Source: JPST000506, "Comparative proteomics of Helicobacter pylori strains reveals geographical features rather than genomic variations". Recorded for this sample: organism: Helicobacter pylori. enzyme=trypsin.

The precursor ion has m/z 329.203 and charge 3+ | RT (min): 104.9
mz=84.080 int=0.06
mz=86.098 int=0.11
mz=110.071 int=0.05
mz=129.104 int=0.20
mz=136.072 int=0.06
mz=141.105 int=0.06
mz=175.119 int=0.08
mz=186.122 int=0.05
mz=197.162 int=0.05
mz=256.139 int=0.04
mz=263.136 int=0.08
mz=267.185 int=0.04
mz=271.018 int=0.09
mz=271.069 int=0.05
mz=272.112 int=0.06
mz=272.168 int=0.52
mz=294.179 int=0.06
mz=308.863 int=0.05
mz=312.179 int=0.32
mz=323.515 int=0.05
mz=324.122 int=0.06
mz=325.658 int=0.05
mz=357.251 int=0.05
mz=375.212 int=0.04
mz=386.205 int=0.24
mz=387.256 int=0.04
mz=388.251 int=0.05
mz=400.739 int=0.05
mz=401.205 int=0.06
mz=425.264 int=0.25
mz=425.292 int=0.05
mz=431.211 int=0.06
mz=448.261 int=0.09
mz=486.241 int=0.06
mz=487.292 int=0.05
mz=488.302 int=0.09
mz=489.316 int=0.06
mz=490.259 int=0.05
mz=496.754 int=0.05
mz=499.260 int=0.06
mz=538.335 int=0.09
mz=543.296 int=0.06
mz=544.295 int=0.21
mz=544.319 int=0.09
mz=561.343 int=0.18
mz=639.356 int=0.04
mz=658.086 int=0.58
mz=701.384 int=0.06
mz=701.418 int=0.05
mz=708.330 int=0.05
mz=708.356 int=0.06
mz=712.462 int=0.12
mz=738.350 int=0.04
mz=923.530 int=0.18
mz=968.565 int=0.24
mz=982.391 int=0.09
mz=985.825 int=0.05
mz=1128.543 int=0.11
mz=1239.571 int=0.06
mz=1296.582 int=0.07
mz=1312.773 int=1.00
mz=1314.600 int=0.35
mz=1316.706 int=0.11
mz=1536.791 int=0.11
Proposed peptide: [+57.0215]-KVYLIHR 0.45; or K[+57.0215]VYLIHR 0.40; or something else 0.15
Positional isomers that this scan does not fully resolve.
Taxon: Helicobacter pylori; Measured neutral mass: 984.587 Da
Fragment matches (top candidate):
- imm(K-NH3), 84.08
- imm(L/I), 86.10
- imm(H), 110.07
- y1, 175.12
- b1, 186.12
- b2-H2O, 267.19
- b4-H2O 2+, 272.17
- y2, 312.18
- p-NH3 3+, 323.52
- y6 2+, 400.74
- y3, 425.26
- b3, 448.26
- int(VYLI), 489.32
- y4, 538.34
- b4-NH3, 544.32
- b4, 561.34
- y5, 701.42